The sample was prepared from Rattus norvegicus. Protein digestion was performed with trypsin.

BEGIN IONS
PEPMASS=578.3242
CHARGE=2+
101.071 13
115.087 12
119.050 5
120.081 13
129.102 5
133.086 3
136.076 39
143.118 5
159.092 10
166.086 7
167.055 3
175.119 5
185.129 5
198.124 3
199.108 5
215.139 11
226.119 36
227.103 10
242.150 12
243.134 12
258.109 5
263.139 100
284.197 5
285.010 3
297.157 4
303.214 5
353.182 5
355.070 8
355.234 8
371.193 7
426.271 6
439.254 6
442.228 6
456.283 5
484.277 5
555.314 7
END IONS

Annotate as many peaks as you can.
m/z 166.09: y1 +F
m/z 263.14: y2 +P
m/z 243.13: b2 +LE
m/z 371.19: b4 +AG
m/z 484.28: b5 +L
m/z 353.18: b4-H2O
m/z 215.14: a2
m/z 456.28: a5
m/z 185.13: LA internal
m/z 198.12: PQ-CO internal
m/z 226.12: PQ internal
m/z 242.15: AGL internal
m/z 258.11: EAG internal
m/z 284.20: GLL internal
m/z 297.16: APQ internal
m/z 355.23: AGLL internal
m/z 101.07: Imm-Q
m/z 120.08: Imm-F

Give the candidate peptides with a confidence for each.
LEAGLLAPQPF
Conf.: high
Competing matches: nothing close